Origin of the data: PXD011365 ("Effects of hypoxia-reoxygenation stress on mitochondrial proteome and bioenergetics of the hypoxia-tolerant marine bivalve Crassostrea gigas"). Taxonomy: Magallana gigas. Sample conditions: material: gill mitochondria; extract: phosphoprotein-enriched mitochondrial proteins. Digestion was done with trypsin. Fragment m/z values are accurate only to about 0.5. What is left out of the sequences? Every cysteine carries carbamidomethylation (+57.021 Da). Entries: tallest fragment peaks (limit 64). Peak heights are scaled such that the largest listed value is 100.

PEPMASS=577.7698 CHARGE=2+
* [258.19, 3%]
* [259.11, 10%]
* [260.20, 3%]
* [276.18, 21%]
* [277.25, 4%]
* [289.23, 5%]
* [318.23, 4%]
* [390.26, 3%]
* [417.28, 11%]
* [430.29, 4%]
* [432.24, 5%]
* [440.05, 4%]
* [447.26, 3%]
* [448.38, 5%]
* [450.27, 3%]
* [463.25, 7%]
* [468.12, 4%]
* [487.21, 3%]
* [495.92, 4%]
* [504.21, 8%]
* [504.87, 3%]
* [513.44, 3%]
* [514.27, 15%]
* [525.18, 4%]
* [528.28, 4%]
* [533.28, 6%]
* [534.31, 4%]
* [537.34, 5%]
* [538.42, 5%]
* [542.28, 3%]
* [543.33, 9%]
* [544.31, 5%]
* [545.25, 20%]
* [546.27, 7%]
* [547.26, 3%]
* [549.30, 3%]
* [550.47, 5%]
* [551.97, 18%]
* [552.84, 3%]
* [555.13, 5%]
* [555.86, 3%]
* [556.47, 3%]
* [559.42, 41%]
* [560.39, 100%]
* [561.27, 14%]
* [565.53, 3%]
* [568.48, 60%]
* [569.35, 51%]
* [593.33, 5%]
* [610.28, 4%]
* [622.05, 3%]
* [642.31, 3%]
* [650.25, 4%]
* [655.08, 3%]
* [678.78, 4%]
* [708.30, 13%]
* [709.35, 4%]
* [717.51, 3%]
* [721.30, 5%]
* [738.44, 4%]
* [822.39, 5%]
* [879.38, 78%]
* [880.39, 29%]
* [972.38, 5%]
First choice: FQGNYQQNR (99%)
Mods: none
Chemical formula: C49H71N17O16
Theoretical neutral mass: 1153.5265 Da
Matched intensity: 43%
Cleavages seen: 7 of 8
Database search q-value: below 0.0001
Order taken from the database: N8-R9
Labelled peaks: 879.38 y7, 568.48 p-H2O 2+, 880.39 y7 isotope, 276.18 b2, 545.25 y4, 708.30 y5, 417.28 y3, 259.11 b2-NH3, 504.21 y8 2+, 546.27 y4 isotope, 289.23 y2, 822.39 y6, 721.30 b6-NH3, 593.33 b5-NH3, 528.28 y4-NH3, 738.44 b6, 709.35 y5 isotope, 610.28 b5, 447.26 b4, 258.19 b2-H2O